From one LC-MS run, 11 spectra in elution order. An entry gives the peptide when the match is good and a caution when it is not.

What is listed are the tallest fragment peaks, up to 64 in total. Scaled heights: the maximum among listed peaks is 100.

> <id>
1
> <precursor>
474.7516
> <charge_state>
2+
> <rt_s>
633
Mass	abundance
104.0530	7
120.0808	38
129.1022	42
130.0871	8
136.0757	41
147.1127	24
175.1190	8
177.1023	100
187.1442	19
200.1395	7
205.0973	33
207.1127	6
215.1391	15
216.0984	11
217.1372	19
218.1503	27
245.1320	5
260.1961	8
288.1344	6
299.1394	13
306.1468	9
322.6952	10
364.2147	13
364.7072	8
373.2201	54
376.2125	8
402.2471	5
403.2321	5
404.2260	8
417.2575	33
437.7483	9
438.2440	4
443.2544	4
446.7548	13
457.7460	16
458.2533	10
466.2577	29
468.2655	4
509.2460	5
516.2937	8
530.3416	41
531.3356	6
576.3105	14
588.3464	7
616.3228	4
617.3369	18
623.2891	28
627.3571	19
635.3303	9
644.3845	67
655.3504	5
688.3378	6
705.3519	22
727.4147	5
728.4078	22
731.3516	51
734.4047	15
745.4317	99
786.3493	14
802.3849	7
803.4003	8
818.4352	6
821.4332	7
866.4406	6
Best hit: TRNMLDAK - very low
Marked peaks: {"147.1127": "y1", "218.1503": "y2", "616.3228": "b5", "731.3516": "b6", "802.3849": "b7", "129.1022": "y1-18", "130.0871": "y1-17", "200.1395": "y2-18", "104.0530": "immonium M"}
Likely co-fragmented peptide: MLETAGATR, charge 2, m/z 475.24; its peaks: y1 175.1190, b2 245.1320, y4 404.2260, y6 576.3105, y7 705.3519, y8 818.4352

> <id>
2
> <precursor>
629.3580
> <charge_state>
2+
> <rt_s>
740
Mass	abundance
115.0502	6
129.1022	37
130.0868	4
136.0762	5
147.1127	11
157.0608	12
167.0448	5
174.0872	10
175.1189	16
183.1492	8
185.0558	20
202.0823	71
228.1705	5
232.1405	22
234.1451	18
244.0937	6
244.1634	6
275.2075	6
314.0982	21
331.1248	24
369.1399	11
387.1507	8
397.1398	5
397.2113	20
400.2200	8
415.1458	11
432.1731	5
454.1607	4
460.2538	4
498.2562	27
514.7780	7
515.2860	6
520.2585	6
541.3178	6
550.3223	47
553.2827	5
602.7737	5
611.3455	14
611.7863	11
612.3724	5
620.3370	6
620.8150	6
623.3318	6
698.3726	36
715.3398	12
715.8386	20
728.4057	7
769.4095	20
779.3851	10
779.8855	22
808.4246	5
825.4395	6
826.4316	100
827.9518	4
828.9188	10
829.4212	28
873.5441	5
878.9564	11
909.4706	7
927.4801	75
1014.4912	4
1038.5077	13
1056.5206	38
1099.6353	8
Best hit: GTPEEIIKDKK - fairly high
Marked peaks: {"147.1127": "y1", "275.2075": "y2", "873.5441": "y7", "1099.6353": "y9", "550.3223": "y9^2+", "129.1022": "y1-18", "130.0868": "y1-17", "541.3178": "y9-18^2+"}
Likely co-fragmented peptide: SNETGASLTYSK, charge 2, m/z 629.30; its peaks: b2 202.0823, y2 234.1451, b3 331.1248, y3 397.2113, b4 432.1731, y4 498.2562, y6 698.3726, y7 769.4095, y8 826.4316, y9 927.4801, y10 1056.5206

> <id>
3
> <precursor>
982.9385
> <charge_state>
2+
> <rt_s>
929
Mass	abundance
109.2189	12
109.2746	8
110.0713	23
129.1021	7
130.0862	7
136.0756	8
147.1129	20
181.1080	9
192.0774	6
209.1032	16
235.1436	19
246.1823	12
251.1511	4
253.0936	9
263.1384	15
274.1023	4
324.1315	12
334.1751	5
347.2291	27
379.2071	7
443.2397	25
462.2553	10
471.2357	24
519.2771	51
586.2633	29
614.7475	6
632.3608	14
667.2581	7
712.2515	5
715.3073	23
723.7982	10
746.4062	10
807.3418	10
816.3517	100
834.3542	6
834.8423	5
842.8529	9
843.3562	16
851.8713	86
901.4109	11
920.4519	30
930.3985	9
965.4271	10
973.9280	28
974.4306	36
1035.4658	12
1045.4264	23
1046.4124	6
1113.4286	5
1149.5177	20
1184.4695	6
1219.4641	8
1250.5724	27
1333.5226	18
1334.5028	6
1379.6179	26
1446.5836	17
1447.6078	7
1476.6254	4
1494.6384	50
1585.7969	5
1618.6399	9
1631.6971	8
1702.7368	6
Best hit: YVAHDETNDC[+71.0371]NIGDTVK - fairly high
Marked peaks: {"147.1129": "y1", "246.1823": "y2", "347.2291": "y3", "462.2553": "y4", "519.2771": "y5", "632.3608": "y6", "746.4062": "y7", "920.4519": "y8", "1035.4658": "y9", "1149.5177": "y10", "1250.5724": "y11", "1379.6179": "y12", "1494.6384": "y13", "1631.6971": "y14", "1702.7368": "y15", "851.8713": "y15^2+", "901.4109": "y16^2+", "263.1384": "b2", "334.1751": "b3", "471.2357": "b4", "586.2633": "b5", "715.3073": "b6", "816.3517": "b7", "930.3985": "b8", "1045.4264": "b9", "1219.4641": "b10", "1333.5226": "b11", "667.2581": "b11^2+", "1446.5836": "b12", "723.7982": "b12^2+", "1618.6399": "b14", "129.1021": "y1-18", "130.0862": "y1-17", "1476.6254": "y13-18", "807.3418": "y14-18^2+", "842.8529": "y15-18^2+", "843.3562": "y15-17^2+", "235.1436": "a2", "443.2397": "a4", "973.9280": "prec-18^2+", "974.4306": "prec-17^2+", "181.1080": "internal AH-28", "209.1032": "internal AH", "253.0936": "internal HD", "274.1023": "internal GDT", "324.1315": "internal AHD", "110.0713": "immonium H", "136.0756": "immonium Y"}

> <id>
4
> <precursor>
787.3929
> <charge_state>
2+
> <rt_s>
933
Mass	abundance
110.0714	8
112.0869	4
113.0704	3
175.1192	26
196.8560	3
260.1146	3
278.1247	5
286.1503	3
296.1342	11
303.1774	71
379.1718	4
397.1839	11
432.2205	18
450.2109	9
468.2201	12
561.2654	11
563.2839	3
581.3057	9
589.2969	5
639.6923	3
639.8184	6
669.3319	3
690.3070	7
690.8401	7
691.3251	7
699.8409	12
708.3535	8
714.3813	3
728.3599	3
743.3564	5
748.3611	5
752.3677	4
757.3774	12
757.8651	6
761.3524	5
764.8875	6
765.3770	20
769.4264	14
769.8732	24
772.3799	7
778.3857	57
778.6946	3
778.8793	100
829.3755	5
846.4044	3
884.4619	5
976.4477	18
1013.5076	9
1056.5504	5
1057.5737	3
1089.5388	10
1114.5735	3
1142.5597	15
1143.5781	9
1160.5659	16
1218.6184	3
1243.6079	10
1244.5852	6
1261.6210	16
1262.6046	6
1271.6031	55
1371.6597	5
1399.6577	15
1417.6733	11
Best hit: unknown

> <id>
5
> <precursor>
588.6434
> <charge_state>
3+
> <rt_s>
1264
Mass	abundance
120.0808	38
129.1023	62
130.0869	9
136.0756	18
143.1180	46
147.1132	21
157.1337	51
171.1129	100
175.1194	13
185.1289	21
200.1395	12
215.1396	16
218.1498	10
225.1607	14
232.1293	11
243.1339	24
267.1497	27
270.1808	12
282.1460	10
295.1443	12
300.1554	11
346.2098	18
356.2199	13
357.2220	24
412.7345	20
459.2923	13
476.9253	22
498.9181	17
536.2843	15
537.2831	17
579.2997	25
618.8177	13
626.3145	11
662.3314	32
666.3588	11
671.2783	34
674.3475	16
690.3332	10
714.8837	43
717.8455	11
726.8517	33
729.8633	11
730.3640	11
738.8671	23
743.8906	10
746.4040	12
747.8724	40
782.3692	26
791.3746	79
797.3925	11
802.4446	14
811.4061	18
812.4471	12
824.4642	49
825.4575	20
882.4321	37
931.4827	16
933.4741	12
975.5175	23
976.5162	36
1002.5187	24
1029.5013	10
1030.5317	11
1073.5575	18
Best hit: unknown
Several fragments fit a peptide of similar m/z: ALEESYAAEKDAELAR, charge 3, m/z 589.29; its peaks: y1 175.1194, b2 185.1289, y6 674.3475, y7 802.4446, y8 931.4827, y9 1002.5187, y10 1073.5575

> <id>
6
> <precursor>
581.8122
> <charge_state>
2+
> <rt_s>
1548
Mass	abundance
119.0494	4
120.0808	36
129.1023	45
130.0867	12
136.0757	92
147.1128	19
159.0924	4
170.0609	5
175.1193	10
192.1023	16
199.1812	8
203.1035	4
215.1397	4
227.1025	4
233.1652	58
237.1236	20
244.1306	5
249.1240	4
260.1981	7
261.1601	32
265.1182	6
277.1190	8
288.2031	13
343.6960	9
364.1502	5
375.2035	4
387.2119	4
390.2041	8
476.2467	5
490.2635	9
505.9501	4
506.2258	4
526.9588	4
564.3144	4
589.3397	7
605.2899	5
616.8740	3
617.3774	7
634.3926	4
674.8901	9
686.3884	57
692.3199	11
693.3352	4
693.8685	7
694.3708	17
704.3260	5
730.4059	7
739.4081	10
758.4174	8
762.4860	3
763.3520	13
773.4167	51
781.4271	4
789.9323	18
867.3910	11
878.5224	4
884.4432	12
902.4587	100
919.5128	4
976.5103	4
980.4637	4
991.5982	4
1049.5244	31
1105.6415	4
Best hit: IFESPVSVER - high
Marked peaks: {"175.1193": "y1", "490.2635": "y4", "686.3884": "y6", "343.6960": "y6^2+", "773.4167": "y7", "387.2119": "y7^2+", "902.4587": "y8", "1049.5244": "y9", "261.1601": "b2", "390.2041": "b3", "884.4432": "y8-18", "233.1652": "a2", "249.1240": "internal FE-28", "277.1190": "internal FE", "364.1502": "internal FES", "120.0808": "immonium F"}

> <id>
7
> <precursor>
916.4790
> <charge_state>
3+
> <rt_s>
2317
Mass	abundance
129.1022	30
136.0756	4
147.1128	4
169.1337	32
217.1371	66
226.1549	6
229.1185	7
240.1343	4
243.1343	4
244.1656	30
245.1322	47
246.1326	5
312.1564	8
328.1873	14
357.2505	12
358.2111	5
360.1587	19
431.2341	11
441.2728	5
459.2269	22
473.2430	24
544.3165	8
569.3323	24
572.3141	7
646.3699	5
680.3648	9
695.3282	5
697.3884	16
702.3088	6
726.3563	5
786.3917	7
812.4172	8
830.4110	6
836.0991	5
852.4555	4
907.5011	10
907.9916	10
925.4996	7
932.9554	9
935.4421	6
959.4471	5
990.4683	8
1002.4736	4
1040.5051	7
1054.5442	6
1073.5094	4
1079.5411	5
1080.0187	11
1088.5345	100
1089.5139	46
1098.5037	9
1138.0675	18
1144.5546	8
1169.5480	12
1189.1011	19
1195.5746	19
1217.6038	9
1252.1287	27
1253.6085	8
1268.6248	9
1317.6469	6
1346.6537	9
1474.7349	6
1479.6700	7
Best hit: IEKPEAVENIDKIVAYC[+71.0371]DGLMVAR - fairly high
Marked peaks: {"646.3699": "y6", "935.4421": "y8", "1098.5037": "y9", "1169.5480": "y10", "1268.6248": "y11", "1189.1011": "y21^2+", "1317.6469": "y23^2+", "243.1343": "b2", "1080.0187": "b19^2+", "572.3141": "y5-17", "459.2269": "y8-18^2+", "136.0756": "immonium Y"}
Likely co-fragmented peptide: IMLDVPVDFNEKEYELDQPDLPK, charge 3, m/z 916.46; its peaks: y1 147.1128, y2 244.1656, b2 245.1322, y3 357.2505, b4 473.2430, y5 569.3323, y6 697.3884, y7 812.4172, y8 925.4996, y9 1054.5442, y10 1217.6038, y11 1346.6537, y12 1474.7349

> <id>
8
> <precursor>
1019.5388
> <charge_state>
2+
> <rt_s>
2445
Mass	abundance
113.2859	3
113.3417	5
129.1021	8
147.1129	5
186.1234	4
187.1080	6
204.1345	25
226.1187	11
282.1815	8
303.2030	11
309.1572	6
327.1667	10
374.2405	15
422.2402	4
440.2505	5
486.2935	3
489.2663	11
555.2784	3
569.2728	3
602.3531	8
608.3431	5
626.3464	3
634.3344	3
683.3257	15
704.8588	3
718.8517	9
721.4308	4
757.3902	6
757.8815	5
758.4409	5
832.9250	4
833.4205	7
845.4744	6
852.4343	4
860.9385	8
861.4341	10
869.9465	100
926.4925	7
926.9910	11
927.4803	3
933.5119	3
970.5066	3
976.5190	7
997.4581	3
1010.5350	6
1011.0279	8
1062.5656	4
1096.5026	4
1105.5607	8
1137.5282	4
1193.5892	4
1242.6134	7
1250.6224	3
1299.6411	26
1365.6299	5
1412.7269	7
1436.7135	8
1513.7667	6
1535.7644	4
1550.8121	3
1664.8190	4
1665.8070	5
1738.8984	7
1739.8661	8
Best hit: GAAPDGPEIAC[+71.0371]VKRLDIGGK - very low
Marked peaks: {"147.1129": "y1", "204.1345": "y2", "374.2405": "y4", "489.2663": "y5", "602.3531": "y6", "832.9250": "b16^2+", "129.1021": "y1-18", "186.1234": "y2-18", "187.1080": "y2-17", "1010.5350": "prec-18^2+", "1011.0279": "prec-17^2+", "833.4205": "b16^2+ isotope"}

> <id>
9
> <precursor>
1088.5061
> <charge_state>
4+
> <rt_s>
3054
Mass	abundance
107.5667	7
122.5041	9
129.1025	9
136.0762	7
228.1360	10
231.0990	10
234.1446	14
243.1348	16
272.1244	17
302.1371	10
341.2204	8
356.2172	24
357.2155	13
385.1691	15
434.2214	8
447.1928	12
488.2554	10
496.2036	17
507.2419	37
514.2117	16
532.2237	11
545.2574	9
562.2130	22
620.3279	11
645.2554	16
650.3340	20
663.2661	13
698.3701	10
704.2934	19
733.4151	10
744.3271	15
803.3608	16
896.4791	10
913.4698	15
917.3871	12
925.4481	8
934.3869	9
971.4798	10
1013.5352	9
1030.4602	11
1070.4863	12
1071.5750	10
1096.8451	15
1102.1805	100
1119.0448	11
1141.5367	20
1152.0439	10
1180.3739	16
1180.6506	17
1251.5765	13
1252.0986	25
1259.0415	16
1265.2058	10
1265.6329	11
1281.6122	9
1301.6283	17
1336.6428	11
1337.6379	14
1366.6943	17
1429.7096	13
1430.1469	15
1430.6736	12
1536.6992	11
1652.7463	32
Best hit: ETATEMVDGIPSFDDAAVAEYVKTYDEYVSEYKEAAESK - fairly high
Marked peaks: {"234.1446": "y2", "434.2214": "y4", "925.4481": "y8", "1141.5367": "y10", "1251.5765": "y21^2+", "1336.6428": "y23^2+", "1652.7463": "y29^2+", "1102.1805": "y29^3+", "231.0990": "b2", "302.1371": "b3", "532.2237": "b5", "663.2661": "b6", "934.3869": "b9", "129.1025": "y1-18", "385.1691": "b4-18", "514.2117": "b5-18", "645.2554": "b6-18", "744.3271": "b7-18", "272.1244": "internal VDG", "562.2130": "internal PSFDD", "136.0762": "immonium Y"}
Likely co-fragmented peptide: EIIVQDIENNLYLISTDGK, charge 2, m/z 1089.07; its peaks: b2 243.1348, b3 356.2172, y5 507.2419, y6 620.3279, b6 698.3701

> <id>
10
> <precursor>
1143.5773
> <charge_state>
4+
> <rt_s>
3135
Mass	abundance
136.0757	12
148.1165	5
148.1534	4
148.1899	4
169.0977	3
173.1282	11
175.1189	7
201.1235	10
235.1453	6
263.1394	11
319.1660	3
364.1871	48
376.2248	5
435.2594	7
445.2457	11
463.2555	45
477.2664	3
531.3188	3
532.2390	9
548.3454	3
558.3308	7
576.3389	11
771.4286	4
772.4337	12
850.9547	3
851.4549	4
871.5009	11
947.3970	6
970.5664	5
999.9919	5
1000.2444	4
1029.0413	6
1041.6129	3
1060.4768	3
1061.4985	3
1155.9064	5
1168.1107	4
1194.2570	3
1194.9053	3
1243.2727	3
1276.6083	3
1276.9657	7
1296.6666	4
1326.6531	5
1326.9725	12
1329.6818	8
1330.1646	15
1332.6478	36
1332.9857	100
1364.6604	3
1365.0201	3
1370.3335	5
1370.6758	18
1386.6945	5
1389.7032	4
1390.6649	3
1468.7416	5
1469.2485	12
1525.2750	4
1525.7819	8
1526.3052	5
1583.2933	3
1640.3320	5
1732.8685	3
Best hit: no reliable match

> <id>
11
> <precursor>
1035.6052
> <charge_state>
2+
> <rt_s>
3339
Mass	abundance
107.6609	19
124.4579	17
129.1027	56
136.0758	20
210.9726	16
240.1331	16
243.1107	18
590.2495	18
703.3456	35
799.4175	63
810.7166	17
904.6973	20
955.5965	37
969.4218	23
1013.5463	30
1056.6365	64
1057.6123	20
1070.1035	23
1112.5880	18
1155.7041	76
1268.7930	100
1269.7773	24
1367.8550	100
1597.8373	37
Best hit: AFEQNIVIVTPATLLATLR - fairly high
Marked peaks: {"955.5965": "y9", "1056.6365": "y10", "1155.7041": "y11", "1268.7930": "y12", "1367.8550": "y13", "590.2495": "b5", "703.3456": "b6"}

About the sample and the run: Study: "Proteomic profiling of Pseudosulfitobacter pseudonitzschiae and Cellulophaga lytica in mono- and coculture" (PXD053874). Species in the dataset: Cellulophaga lytica and Pseudosulfitobacter pseudonitzschiae. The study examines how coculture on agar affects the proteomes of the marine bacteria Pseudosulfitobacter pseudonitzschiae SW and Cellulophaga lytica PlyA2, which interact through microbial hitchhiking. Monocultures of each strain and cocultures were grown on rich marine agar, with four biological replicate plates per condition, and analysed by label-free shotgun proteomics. Protease for the digest: trypsin. Mass spectrometer: Orbitrap Exploris 480. Fragmentation method: HCD.